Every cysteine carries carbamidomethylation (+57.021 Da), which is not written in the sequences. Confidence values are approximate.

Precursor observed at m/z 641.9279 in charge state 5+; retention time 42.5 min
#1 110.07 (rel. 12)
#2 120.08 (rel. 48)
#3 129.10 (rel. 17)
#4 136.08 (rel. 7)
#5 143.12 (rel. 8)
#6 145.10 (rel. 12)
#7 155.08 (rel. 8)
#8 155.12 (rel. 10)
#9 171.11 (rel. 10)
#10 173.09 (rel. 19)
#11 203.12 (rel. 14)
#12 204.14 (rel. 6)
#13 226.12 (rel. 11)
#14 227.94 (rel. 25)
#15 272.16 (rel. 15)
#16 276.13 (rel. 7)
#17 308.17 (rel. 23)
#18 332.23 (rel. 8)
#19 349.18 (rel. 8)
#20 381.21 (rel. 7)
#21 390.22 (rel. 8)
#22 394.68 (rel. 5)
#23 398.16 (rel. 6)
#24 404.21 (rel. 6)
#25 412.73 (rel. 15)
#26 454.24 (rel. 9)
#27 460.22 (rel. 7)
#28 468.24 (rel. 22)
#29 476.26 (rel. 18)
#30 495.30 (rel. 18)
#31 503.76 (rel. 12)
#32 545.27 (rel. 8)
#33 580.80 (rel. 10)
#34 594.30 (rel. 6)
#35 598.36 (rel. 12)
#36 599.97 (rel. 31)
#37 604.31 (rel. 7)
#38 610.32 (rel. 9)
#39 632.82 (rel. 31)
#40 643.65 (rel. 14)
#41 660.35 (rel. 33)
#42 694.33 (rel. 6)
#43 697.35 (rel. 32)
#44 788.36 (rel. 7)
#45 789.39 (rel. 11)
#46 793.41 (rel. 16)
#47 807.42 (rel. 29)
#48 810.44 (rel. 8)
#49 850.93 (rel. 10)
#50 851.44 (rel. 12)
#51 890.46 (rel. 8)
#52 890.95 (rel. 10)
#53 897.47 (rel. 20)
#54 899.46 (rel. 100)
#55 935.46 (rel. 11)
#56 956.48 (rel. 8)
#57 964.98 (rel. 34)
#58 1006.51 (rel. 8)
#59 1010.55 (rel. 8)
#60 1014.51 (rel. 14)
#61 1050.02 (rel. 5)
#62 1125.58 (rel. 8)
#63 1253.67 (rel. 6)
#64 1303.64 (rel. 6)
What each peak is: 204.14 (y2); 332.23 (y3); 495.30 (y4); 610.32 (y5); 697.35 (y6); 349.18 (y6(2+)); 810.44 (y7); 897.47 (y8); 1010.55 (y9); 1125.58 (y10); 1253.67 (y11); 793.41 (y14(2+)); 850.93 (y15(2+)); 899.46 (y16(2+)); 599.97 (y16(3+)); 964.98 (y17(2+)); 643.65 (y17(3+)); 1014.51 (y18(2+)); 1050.02 (y19(2+)); 171.11 (b2); 308.17 (b3); 476.26 (b5); 660.35 (b7); 807.42 (b8); 404.21 (b8(2+)); 935.46 (b9); 468.24 (b9(2+)); 1006.51 (b10); 503.76 (b10(2+)); 129.10 (y1-18); 890.46 (y16-18(2+)); 890.95 (y16-17(2+)); 545.27 (b11-18(2+)); 580.80 (b12-18(2+)); 143.12 (a2); 145.10 (internal AT-28); 155.08 (internal AT-18); 173.09 (internal AT); 272.16 (internal TAV); 276.13 (internal FQ); 398.16 (internal PDGQ); 460.22 (internal PSFQ); 110.07 (immonium H); 120.08 (immonium F); 136.08 (immonium Y); 851.44 (y15(2+)+i)
Potential peptides:
  IGHPAPSFQATAVMPDGQFKDISLSDYKGK - confident
PTMs: none; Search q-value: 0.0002; From protein: Peroxiredoxin-1 (Prdx1, G5ARW1); Residues: 8-37; Protein's organism: Heterocephalus glaber; Neutral mass: 3204.603 Da; Order taken from the database: I1-G2, P4-A5, P6-S7, G17-F19, G29-K30

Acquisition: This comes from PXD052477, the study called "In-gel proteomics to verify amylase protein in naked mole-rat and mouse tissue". The study's record names Mus musculus and Heterocephalus glaber. Recorded for this sample: extract: in-gel tryptic digest. The peptides come from proteins digested with trypsin. Data were collected with HCD fragmentation on Orbitrap Exploris 480.